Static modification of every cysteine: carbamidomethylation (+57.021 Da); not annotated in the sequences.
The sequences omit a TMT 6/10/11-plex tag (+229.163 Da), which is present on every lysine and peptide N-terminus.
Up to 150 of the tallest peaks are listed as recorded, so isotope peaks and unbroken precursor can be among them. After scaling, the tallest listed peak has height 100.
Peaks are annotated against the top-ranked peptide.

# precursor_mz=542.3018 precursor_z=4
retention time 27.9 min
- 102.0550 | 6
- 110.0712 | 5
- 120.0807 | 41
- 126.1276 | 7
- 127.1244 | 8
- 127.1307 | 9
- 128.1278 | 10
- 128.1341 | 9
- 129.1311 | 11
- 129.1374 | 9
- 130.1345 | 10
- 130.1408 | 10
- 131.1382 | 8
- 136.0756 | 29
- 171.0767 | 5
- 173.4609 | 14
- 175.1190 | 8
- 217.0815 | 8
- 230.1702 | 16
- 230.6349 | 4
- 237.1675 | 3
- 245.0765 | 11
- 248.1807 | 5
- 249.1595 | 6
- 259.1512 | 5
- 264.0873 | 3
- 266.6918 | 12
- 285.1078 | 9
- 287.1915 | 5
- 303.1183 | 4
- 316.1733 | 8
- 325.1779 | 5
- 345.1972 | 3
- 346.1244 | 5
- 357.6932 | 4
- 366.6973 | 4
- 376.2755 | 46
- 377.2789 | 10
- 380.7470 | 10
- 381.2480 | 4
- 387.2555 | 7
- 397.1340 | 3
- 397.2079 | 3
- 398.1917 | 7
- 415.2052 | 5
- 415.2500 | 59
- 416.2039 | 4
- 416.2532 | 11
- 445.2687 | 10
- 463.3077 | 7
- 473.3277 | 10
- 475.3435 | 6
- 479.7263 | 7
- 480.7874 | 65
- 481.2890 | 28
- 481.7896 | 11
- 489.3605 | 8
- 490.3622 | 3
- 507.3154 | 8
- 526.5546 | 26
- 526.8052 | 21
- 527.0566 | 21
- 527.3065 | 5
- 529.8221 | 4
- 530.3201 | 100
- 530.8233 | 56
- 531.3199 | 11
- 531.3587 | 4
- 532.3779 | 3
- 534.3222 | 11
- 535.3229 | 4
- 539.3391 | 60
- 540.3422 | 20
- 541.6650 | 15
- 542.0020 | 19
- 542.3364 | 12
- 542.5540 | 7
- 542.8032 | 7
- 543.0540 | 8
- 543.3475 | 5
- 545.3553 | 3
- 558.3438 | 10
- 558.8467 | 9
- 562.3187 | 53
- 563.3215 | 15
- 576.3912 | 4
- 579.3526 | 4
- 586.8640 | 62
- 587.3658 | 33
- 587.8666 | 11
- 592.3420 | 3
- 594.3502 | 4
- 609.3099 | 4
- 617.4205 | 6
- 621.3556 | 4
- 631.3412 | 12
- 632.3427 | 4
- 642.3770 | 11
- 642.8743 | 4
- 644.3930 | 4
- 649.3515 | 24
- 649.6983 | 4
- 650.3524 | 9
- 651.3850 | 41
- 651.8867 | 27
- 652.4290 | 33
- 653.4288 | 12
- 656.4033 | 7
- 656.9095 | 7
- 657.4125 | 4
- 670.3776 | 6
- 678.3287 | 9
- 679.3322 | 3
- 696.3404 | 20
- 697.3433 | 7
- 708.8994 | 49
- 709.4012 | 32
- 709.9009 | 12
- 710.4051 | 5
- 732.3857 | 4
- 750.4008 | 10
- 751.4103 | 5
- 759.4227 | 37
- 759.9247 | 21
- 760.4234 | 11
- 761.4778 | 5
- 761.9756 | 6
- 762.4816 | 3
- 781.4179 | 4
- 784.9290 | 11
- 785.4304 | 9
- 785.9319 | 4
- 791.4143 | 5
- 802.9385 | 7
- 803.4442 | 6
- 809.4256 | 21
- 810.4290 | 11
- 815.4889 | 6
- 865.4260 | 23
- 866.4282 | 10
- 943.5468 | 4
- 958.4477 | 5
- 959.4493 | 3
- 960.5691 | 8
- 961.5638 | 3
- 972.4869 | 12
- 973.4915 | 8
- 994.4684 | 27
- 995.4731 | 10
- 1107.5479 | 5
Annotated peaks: 175.1190 -> y1+ +R | 532.3779 -> y2+ +K | 266.6918 -> y2++ | 380.7470 -> y4++ +VE | 445.2687 -> y5++ +E | 960.5691 -> y6+ +A | 480.7874 -> y6++ | 530.3201 -> y7++ +V | 586.8640 -> y8++ +L | 651.3850 -> y9++ +E | 708.8994 -> y10++ +D | 759.4227 -> y11++ +T | 802.9385 -> y12++ +S | 287.1915 -> b1+ +G | 415.2500 -> b2+ +Q | 562.3187 -> b3+ +F | 649.3515 -> b4+ +S | 750.4008 -> b5+ +T | 865.4260 -> b6+ +D | 994.4684 -> b7+ +E | 1107.5479 -> b8+ +L | 644.3930 -> y3-NH3+ | 943.5468 -> y6-NH3+ | 642.3770 -> y9-H2O++ | 631.3412 -> b4-H2O+ | 732.3857 -> b5-H2O+ | 387.2555 -> a2+ | 534.3222 -> a3+ | 621.3556 -> a4+ | 217.0815 -> internal TD | 245.0765 -> internal DE | 346.1244 -> internal TDE | 102.0550 -> imm E | 120.0807 -> imm F | 230.1702 -> tag ion | 126.1276 -> tag reporter | 127.1244 -> tag reporter | 127.1307 -> tag reporter | 128.1278 -> tag reporter | 128.1341 -> tag reporter | 129.1311 -> tag reporter | 129.1374 -> tag reporter | 130.1345 -> tag reporter | 130.1408 -> tag reporter | 131.1382 -> tag reporter | 381.2480 -> y4++ iso1 | 416.2532 -> b2+ iso1 | 481.2890 -> y6++ iso1 | 481.7896 -> y6++ iso2 | 530.8233 -> y7++ iso1 | 531.3199 -> y7++ iso2 | 535.3229 -> a3+ iso1 | 563.3215 -> b3+ iso1 | 587.3658 -> y8++ iso1 | 587.8666 -> y8++ iso2 | 632.3427 -> b4-H2O+ iso1 | 642.8743 -> y9-H2O++ iso1 | 650.3524 -> b4+ iso1 | 651.8867 -> y9++ iso1 | 709.4012 -> y10++ iso1 | 709.9009 -> y10++ iso2 | 710.4051 -> y10++ iso3 | 751.4103 -> b5+ iso1 | 759.9247 -> y11++ iso1 | 760.4234 -> y11++ iso2 | 803.4442 -> y12++ iso1 | 866.4282 -> b6+ iso1 | 961.5638 -> y6+ iso1 | 995.4731 -> b7+ iso1
Rank 1: GQFSTDELVAEVEKR
ID confidence: 99%
Modifications: only the fixed ones | Intensity explained: 61% | Bond coverage: 13 of 14 | Observed mass: 2165.178 Da | Stretches of unproven order: V12-E13
Likely also present: ESYSIYIYK (3+), giving 376.2755 -> y1+ | 539.3391 -> y2+ | 609.3099 -> b3+ | 696.3404 -> b4+ | 809.4256 -> b5+ | 815.4889 -> y4+ | 972.4869 -> b6+

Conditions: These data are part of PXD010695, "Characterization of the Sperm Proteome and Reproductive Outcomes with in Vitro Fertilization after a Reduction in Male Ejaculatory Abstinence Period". The sample under study is from Homo sapiens. Conditions of this sample: material: sperm from semen; clinical group: normal. Cleaved with trypsin. The fragmentation method was HCD, and the measurements were made on Orbitrap Fusion.